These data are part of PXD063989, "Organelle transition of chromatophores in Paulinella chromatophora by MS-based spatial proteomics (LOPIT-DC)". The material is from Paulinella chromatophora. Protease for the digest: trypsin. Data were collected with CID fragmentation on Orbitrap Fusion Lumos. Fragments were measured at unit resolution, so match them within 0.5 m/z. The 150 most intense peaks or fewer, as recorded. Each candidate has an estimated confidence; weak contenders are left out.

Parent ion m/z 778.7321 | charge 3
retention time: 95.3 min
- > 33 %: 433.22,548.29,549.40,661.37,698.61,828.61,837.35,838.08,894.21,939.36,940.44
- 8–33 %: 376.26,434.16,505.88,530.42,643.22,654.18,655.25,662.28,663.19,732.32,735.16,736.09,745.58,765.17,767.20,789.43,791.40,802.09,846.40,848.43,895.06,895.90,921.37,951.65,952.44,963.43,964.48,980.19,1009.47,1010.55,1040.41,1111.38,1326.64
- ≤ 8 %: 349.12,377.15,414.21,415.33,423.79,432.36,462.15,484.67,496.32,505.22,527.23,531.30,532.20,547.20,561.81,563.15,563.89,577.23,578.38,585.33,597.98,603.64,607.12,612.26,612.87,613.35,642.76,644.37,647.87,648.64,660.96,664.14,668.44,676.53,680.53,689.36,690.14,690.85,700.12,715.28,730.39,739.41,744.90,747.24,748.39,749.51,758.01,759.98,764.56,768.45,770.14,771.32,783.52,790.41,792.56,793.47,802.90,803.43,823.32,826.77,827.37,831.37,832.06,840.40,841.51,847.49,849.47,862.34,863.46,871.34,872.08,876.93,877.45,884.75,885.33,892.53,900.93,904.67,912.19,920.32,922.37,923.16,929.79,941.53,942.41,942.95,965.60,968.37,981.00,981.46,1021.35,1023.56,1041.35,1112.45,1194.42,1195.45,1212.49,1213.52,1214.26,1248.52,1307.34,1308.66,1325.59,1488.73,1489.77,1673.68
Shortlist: {"YSFEQQGVTATIYGGALDGK[+229.1629]": "99%"}
PTMs: a TMT 6/10/11-plex tag on K20; Precursor error: +0.1 ppm; Share of listed intensity explained: 59%; Bond coverage: 14 of 19; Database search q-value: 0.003; Order not fixed by the main ion series: Y1-E4, Q6-V8
Fragment annotation: y1 = 376.26; y1 iso1 = 377.15; y2 = 433.22; y2 iso1 = 434.16; b4 = 527.23; y3 = 548.29; y3 iso1 = 549.40; y10 2+ = 612.26; y11 2+ = 647.87; b12-H2O 2+ = 654.18; b5 = 655.25; y4 = 661.37; y12 2+ = 698.61; y5 = 732.32; b13-H2O 2+ = 736.09; b6-H2O = 765.17; y6 = 789.43; y6 iso1 = 790.41; b15 2+ = 802.09; b7-NH3 = 823.32; b16-H2O 2+ = 828.61; b16 2+ = 837.35; y7 = 846.40; y7 iso1 = 847.49; b17 2+ = 894.21; b8-H2O = 921.37; b8 = 939.36; b8 iso1 = 940.44; b18 2+ = 951.65; b19 2+ = 980.19; y8 = 1009.47; b9 = 1040.41; b9 iso1 = 1041.35; b10 = 1111.38; b10 iso1 = 1112.45; b11 = 1212.49; b11 iso1 = 1213.52; b12 = 1325.59; b13 = 1488.73; b13 iso1 = 1489.77; b16 = 1673.68